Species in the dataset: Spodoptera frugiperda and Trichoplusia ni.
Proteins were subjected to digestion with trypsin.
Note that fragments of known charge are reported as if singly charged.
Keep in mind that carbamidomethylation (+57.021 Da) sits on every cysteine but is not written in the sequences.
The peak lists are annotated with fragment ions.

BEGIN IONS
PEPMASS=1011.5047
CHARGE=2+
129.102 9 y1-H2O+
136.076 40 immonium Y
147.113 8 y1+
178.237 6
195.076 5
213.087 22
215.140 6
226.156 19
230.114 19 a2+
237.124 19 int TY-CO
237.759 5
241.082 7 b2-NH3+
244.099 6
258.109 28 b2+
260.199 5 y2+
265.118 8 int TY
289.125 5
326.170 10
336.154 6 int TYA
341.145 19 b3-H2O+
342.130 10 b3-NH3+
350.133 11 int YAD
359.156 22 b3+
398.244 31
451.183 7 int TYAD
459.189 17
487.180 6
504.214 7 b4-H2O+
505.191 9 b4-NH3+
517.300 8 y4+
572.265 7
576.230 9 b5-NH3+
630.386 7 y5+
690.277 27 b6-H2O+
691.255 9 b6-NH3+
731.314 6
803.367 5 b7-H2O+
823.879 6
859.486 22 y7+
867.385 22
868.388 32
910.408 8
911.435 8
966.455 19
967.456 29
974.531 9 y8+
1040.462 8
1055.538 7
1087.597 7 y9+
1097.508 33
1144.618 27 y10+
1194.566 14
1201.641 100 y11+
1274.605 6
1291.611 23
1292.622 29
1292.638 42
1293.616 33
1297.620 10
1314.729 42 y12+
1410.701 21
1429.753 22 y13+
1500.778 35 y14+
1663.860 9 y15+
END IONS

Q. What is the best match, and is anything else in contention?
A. QETYADIGGLDTQIQEIK, 0.99